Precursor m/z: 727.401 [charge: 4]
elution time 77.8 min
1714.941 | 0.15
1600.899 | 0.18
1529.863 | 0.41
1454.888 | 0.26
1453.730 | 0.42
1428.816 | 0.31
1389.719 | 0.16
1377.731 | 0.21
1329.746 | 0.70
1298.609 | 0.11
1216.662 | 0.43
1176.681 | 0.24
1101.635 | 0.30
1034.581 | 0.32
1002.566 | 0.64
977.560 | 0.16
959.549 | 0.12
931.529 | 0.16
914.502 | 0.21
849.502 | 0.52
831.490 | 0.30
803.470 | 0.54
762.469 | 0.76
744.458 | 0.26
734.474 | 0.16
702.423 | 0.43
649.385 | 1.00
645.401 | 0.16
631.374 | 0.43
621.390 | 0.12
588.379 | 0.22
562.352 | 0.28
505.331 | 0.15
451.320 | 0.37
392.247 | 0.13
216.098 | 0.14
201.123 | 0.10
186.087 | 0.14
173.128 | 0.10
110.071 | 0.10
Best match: [+304.2071]-SLGSLSQGSANATVLDVAQTGGHK[+304.2071]
Probability: 0.99
Other possibilities: none
Modified residues: a TMTpro tag on the N-terminus and a TMTpro tag on K24 | Calculated monoisotopic mass: 2905.5754 Da | Matched intensity: 90% | Protein match: Rap guanine nucleotide exchange factor 2 (Rapgef2, F1M386) | Protein positions: 930-953 | Protein's organism: Rattus norvegicus | Neutral mass: 2905.575 Da | Order taken from the database: S9-A10
Ions assigned: 110.071 [H immonium] | 173.128 [internal SL-CO] | 186.087 [internal QG] | 201.123 [internal SL] | 216.098 [internal SQ] | 392.247 [b1] | 451.320 [y1] | 505.331 [b2] | 562.352 [b3] | 588.379 [y2] | 621.390 [a4] | 631.374 [b4-H2O] | 645.401 [y3] | 649.385 [b4] | 702.423 [y4] | 734.474 [a5] | 744.458 [b5-H2O] | 762.469 [b5] | 803.470 [y5] | 831.490 [b6-H2O] | 849.502 [b6] | 914.502 [y6-NH3] | 931.529 [y6] | 959.549 [b7-H2O] | 977.560 [b7] | 1002.566 [y7] | 1034.581 [b8] | 1101.635 [y8] | 1216.662 [y9] | 1329.746 [y10] | 1377.731 [b12] | 1428.816 [y11] | 1529.863 [y12] | 1600.899 [y13] | 1714.941 [y14]

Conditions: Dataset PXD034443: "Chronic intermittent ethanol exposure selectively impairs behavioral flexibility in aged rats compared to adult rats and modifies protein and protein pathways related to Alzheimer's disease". The analysed material came from Rattus norvegicus. Conditions of this sample: material: hippocampus; time: young adult (8 weeks old at start); tmt mix: ethanol gavage and water gavage rats; fraction: 7. The proteins underwent trypsin digestion. Instrument of acquisition: Q Exactive HF.